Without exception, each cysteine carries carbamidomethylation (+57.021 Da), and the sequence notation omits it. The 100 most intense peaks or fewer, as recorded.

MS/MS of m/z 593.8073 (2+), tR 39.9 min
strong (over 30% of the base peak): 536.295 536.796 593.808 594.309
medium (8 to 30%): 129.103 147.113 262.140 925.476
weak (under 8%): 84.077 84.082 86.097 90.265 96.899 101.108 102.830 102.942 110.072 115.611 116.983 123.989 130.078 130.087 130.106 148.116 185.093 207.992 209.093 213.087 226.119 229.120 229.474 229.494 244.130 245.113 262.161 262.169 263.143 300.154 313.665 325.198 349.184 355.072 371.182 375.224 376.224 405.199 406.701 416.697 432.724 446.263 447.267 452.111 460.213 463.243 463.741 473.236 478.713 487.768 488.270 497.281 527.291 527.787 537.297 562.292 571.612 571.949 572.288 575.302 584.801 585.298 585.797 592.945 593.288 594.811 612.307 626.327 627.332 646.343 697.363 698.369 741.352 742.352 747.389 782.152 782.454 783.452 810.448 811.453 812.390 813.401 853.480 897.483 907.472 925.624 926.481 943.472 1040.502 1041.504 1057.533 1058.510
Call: DPARTAEALDK
Confidence: 0.99
PTMs: none
Theoretical neutral mass: 1185.5990 Da
Bond coverage: 9 of 10
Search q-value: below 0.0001
Source protein: Long-chain-fatty-acid--CoA ligase 1 (Acsl1, P41216)
Protein positions: 523-533
Organism: Mus musculus
Identified fragments: 147.113 y1+, 262.140 y2+, 375.224 y3+, 446.263 y4+, 575.302 y5+, 646.343 y6+, 747.389 y7+, 487.768 y9++, 536.295 y10++, 213.087 b2+, 612.307 b6+, 741.352 b7+, 371.182 b7++, 812.390 b8+, 406.701 b8++, 925.476 b9+, 463.243 b9++, 1040.502 b10+, 129.103 y1-H2O+, 130.087 y1-NH3+, 244.130 y2-H2O+, 245.113 y2-NH3+, 527.291 y10-H2O++, 907.472 b9-H2O+, 185.093 a2+, 897.483 a9+, 584.801 precursor-H2O++, 585.298 precursor-NH3++, 593.808 precursor++, 229.120 internal LD, 300.154 internal ALD, 325.198 internal PAR, 497.281 internal PARTA, 626.327 internal PARTAE, 84.082 imm(K-NH3), 86.097 imm(L/I), 101.108 imm(K), 130.106 y1-H2O+ 13C, 148.116 y1+ 13C, 263.143 y2+ 13C, 447.267 y4+ 13C, 463.741 b9++ 13C, 488.270 y9++ 13C, 536.796 y10++ 13C, 537.297 y10++ 13C2, 585.797 precursor-NH3++ 13C, 594.309 precursor++ 13C, 594.811 precursor++ 13C2, 627.332 internal PARTAE 13C, 742.352 b7+ 13C, 926.481 b9+ 13C, 1041.504 b10+ 13C

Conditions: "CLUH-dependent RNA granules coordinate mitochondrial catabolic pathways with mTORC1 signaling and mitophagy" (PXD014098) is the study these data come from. Sample organism: Mus musculus. The sample: material: primary hepatocytes; genotype: liver-specific Cluh knockout. The proteins had been digested by trypsin. The measurements used Q Exactive as the mass spectrometer and HCD for fragmentation.